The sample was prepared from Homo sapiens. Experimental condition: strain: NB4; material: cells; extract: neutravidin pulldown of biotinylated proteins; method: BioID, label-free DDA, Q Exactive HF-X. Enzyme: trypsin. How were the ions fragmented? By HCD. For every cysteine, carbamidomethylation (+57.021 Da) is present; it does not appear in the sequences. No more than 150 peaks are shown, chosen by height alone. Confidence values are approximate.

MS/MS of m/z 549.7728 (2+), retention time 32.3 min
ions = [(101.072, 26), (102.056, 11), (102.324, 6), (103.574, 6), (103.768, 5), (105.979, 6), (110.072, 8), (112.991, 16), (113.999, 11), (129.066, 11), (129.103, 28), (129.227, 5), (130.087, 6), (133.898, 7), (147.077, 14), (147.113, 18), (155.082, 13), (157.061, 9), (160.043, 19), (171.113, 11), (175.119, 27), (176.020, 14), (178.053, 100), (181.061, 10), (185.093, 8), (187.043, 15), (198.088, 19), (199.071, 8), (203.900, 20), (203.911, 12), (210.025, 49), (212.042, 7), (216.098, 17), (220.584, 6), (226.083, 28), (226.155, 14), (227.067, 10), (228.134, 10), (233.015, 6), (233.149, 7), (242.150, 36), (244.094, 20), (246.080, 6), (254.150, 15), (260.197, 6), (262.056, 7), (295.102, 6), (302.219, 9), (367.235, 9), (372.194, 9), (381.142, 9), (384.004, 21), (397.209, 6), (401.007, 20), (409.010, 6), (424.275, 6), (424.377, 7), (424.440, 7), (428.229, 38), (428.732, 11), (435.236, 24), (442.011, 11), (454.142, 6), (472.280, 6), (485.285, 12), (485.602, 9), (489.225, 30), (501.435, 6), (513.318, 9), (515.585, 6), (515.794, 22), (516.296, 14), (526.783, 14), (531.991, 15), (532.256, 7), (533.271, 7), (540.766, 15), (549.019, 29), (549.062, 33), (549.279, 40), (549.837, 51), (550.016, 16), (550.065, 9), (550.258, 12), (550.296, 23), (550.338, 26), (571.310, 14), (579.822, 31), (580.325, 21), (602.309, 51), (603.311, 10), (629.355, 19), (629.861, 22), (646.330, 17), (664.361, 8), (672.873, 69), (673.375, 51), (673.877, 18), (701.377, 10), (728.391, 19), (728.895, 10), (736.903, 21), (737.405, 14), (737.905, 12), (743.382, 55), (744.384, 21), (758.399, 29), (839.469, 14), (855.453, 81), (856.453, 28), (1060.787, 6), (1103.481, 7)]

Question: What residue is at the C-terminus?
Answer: Arginine [R].

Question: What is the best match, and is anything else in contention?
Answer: QDPGVLGCPR
Assignment confidence: 99%

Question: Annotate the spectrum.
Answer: 101.072 a1+, 175.119 y1+, 216.098 a2+, 226.083 b2-H2O+, 227.067 b2-NH3+, 244.094 b2+, 254.150 PGV internal, 367.235 PGVL internal, 381.142 b4-NH3+, 428.229 y8++, 428.732 y8++ isotope, 489.225 y4+, 540.766 precursor-H2O++, 602.309 y5+, 603.311 y5+ isotope, 701.377 y6+, 758.399 y7+, 855.453 y8+, 856.453 y8+ isotope

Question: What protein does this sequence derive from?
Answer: Nuclear pore complex protein Nup205 (NUP205, Q92621), residues 1021 to 1030.

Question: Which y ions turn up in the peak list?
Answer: y1, y4, y5, y6, y7 and y8.

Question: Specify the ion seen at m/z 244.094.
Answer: The ion b2+ gives the peak at m/z 244.094; it corresponds to the first 2 residues (QD), charge 1+.

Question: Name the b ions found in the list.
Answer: b2.